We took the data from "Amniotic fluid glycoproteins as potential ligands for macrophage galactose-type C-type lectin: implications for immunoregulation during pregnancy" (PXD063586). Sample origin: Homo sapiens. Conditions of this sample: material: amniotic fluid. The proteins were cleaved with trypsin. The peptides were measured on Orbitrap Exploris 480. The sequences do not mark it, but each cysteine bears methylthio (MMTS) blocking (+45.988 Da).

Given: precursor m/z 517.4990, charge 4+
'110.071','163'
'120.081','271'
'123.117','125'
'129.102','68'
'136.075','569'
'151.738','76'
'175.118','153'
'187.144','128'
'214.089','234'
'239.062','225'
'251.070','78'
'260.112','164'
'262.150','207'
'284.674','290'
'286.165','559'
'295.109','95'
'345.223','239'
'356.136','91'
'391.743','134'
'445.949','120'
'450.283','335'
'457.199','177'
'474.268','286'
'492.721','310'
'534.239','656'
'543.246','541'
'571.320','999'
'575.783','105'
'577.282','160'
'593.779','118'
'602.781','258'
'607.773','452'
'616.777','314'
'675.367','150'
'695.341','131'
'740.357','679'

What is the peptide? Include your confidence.
M(ox)HATGYVHATFYTPEGLR
Probability correct: 98%

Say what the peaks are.
110.071 imm. H
120.081 imm. F
136.075 imm. Y
175.118 y1
286.165 y5++
345.223 y3
356.136 b3
457.199 b8++
474.268 y4
492.721 b9++
534.239 b10-H2O++
543.246 b10++
571.320 y5
607.773 b11-H2O++
616.777 b11++